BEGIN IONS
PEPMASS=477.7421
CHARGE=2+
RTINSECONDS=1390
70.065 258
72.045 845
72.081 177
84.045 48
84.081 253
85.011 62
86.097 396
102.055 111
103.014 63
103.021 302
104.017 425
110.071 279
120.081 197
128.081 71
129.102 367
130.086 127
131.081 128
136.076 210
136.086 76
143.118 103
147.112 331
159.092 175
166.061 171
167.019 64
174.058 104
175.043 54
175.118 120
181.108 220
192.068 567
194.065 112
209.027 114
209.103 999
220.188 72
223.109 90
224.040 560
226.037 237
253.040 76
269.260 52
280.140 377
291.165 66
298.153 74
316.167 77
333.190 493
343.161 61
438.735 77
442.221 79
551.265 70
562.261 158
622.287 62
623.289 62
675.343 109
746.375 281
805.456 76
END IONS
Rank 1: AHALGGDWK (confidence 0.99)
Modifications: none
Formula: C43H63N13O12
Precursor mass error: -2.4 ppm
Explained intensity: 45%
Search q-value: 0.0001
Protein: Polynucleotide 5'-hydroxyl-kinase NOL9 (Nol9, Q3TZX8)
Position in protein: 55-63
Taxon: Mus musculus
Precursor neutral mass: 953.470 Da
Annotated peaks:
147.112  y1+
333.190  y2+
562.261  y5+
675.343  y6+
746.375  y7+
442.221  y8++
209.103  b2+
280.140  b3+
622.287  b7+
129.102  y1-H2O+
130.086  y1-NH3+
316.167  y2-NH3+
181.108  a2+
343.161  LGGD internal
84.081  immonium K-NH3
86.097  immonium L/I
110.071  immonium H
159.092  immonium W

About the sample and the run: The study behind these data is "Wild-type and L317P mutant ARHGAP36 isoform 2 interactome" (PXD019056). Source organism: Mus musculus. Sample details: strain: NIH-3T3; material: fibroblast cells; treatment: retroviral transduction of ARHGAP36-LAP; time: 24 hours after transduction; medium: DMEM with 10% calf serum; extract: LAP tandem affinity purification (anti-GFP and S-protein beads), on-bead digest. Protease used: trypsin.